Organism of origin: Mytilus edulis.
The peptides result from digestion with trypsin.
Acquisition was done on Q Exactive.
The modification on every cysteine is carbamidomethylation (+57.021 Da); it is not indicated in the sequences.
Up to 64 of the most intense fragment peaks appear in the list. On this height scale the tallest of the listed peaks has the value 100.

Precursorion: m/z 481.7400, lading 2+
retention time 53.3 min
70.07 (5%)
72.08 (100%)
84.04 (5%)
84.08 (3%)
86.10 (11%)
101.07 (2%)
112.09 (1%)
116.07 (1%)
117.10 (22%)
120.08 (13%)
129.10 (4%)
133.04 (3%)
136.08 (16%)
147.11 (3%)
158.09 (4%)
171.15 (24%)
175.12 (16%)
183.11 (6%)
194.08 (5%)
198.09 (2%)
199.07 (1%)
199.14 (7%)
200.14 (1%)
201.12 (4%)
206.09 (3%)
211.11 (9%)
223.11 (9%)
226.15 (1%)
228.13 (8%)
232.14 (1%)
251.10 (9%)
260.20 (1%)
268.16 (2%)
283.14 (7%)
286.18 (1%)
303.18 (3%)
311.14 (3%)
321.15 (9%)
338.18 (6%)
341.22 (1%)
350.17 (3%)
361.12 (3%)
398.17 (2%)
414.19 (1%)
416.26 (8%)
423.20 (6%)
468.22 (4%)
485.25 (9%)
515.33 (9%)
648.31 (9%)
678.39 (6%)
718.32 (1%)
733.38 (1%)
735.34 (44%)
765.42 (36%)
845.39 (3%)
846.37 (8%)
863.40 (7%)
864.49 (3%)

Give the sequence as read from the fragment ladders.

The precursor appears at m/z 481.7400 with charge 2+; its neutral mass is 961.465 Da.

For the y series, read from the C-terminus and start from water plus a proton (19.018):
y1 175.12: +156.10 = R
y2 338.18: +163.06 = Y
y3 485.25: +147.07 = F
y4 648.31: +163.06 = Y
y5 735.34: +87.03 = S
y6 863.40: +128.06 = Q
From the end of the y ladder to the whole peptide (MH+): 99.07 = V

This spectrum was matched to VQSYFYR, which has a computed mass of 961.466 Da.

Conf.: 0.99
Marked peaks:
175.12 y1
338.18 y2
485.25 y3
648.31 y4
735.34 y5
863.40 y6
228.13 b2
158.09 y1-NH3
321.15 y2-NH3
468.22 y3-NH3
718.32 y5-NH3
845.39 y6-H2O
846.37 y6-NH3
423.20 y6-H2O^2
211.11 b2-NH3
200.14 a2
223.11 int. SY-CO
251.10 int. SY
283.14 int. YF-CO
311.14 int. YF
398.17 int. SYF
72.08 imm. V
84.04 imm. Q-NH3
101.07 imm. Q
112.09 imm. R-NH3
120.08 imm. F
136.08 imm. Y
Likely co-fragmented peptide: VVSYVIAGR, charge 2, m/z 482.28; its peaks: b2 199.14, y2 232.14, b3 286.18, y3 303.18, y4 416.26, y5 515.33, y6 678.39, y7 765.42, y8 864.49